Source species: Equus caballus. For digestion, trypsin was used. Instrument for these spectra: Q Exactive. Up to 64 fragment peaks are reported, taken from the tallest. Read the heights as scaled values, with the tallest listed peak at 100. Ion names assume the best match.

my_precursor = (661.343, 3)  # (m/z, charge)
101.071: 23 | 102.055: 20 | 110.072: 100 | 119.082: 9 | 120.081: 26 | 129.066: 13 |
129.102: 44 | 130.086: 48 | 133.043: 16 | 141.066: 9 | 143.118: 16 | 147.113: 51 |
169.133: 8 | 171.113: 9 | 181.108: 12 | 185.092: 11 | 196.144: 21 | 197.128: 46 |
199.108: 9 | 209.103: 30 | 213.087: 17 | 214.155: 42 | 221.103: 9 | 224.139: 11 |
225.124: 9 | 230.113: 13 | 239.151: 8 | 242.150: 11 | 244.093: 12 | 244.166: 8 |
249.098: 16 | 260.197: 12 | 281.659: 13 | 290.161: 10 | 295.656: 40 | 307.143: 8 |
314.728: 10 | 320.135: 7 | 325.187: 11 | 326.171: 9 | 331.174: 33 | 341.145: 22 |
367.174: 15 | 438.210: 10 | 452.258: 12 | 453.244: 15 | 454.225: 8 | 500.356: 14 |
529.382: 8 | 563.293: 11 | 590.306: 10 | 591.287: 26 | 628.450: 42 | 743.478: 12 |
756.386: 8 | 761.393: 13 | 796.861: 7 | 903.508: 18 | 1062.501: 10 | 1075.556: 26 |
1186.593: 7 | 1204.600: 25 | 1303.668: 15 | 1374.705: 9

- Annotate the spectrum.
    147.113 y1 +K
  260.197 y2 +L
  529.382 y4 +RL
  628.450 y5 +V
  314.728 y5^2+
  743.478 y6 +D
  903.508 y7 +C(cam)
  452.258 y7^2+
  1075.556 y9 +GD
  1204.600 y10 +E
  1303.668 y11 +V
  1374.705 y12 +A
  756.386 y13^2+ +H
  242.150 b2 +QL
  129.102 y1-H2O
  130.086 y1-NH3
  1186.593 y10-H2O
  224.139 b2-H2O
  225.124 b2-NH3
  325.187 b3-H2O
  326.171 b3-NH3
  453.244 b4-H2O
  454.225 b4-NH3
  590.306 b5-H2O
  591.287 b5-NH3
  295.656 b5-H2O^2+
  331.174 b6-H2O^2+
  761.393 b7-NH3
  796.861 b14-NH3^2+
  101.071 a1
  214.155 a2
  143.118 int AV-CO
  171.113 int AV
  181.108 int HA-CO
  209.103 int HA
  230.113 int TQ
  367.174 int TQH
  438.210 int TQHA
  102.055 imm. E
  110.072 imm. H
  133.043 imm. C(cam)

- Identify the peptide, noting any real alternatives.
  #1 QLTQHAVEGDC(cam)DVRLLK (prob. 99%)

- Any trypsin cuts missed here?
  Missed after R14; count 1.

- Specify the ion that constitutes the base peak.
  The peak at m/z 110.072 comes from imm. H, that is, the immonium ion of histidine.

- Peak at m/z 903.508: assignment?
  At m/z 903.508 the ion is y7, which denotes the last 7 residues (CDVRLLK), charge 1+.